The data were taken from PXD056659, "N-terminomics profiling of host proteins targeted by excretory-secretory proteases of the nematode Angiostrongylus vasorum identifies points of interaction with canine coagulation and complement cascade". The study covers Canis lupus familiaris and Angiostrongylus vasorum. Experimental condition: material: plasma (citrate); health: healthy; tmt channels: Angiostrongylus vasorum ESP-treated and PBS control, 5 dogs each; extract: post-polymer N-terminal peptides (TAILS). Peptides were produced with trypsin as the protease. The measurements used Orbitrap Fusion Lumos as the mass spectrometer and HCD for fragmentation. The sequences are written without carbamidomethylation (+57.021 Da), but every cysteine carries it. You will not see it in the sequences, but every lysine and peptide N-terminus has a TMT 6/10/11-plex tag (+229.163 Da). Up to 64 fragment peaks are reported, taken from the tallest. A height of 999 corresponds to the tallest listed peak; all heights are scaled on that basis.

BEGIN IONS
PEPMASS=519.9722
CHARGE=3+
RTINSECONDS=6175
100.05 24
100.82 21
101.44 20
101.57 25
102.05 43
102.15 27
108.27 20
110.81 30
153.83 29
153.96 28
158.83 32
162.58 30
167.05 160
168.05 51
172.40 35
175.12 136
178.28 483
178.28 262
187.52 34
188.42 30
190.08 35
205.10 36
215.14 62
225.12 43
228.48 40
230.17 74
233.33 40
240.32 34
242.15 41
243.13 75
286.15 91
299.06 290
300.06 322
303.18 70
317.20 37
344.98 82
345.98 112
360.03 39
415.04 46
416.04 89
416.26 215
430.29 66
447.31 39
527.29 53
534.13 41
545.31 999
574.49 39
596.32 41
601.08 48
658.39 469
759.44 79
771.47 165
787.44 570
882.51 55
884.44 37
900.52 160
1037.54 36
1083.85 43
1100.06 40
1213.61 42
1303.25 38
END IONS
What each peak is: 545.31 (b3) | 787.44 (b5) | 658.39 (b4) | 416.26 (y3) | 771.47 (y6) | 900.52 (b6) | 175.12 (y1) | 286.15 (y2-17) | 759.44 (a5) | 243.13 (internal-IE) | 230.17 (tag ion) | 303.18 (y2) | 430.29 (b2) | 215.14 (internal-IE-28) | 882.51 (b6-18) | 527.29 (y4-18) | 225.12 (internal-IE-18) | 102.05 (imm E) | 242.15 (internal-LQ) | 317.20 (b1)
Putative peptide: SLDIELLELQR, probability 0.99
Modifications: only the fixed ones | Elemental formula: C66[13C]4H121N16[15N]O22 | Monoisotopic mass: 1556.8977 Da | Matched intensity: 54% | Neutral mass: 1556.895 Da | Peptide ends: one end was not made by the enzyme | Residues whose order the peaks leave open: L7-E8